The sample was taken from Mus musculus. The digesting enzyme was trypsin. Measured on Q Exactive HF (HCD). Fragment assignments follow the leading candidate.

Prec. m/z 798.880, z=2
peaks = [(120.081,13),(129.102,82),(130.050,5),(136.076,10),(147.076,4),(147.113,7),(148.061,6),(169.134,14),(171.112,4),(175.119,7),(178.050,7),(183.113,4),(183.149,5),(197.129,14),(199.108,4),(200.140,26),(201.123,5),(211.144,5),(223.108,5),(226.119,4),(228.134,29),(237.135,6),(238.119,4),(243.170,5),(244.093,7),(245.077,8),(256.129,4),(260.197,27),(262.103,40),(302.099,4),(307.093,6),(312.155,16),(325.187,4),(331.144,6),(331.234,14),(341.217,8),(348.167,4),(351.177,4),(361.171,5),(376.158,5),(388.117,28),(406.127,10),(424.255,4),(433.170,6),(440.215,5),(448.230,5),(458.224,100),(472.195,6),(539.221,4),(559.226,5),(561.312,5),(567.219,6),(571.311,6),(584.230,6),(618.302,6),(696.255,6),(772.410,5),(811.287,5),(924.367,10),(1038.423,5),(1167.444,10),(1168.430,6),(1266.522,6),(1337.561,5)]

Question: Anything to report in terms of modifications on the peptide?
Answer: No.

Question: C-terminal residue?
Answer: Leucine or isoleucine [L/I].

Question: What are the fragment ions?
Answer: y2-NH3 (243.17), y2 (260.20), b3 (302.10), y3 (331.23), a5 (539.22), b5 (567.22), b10++ (584.23), b6 (696.26), b7 (811.29), b8 (924.37), b9 (1038.42), b10 (1167.44), b11 (1266.52), b12 (1337.56)

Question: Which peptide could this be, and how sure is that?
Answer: DGEQHEDLNEVAKL
How sure: very strong

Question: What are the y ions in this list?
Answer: y2 and y3.

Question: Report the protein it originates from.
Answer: Apoptosis-inducing factor 1, mitochondrial (Aifm1, Q9Z0X1), residues 593 to 606 (other genes whose proteins hold it: 1).

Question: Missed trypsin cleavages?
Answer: 1 missed, following K13.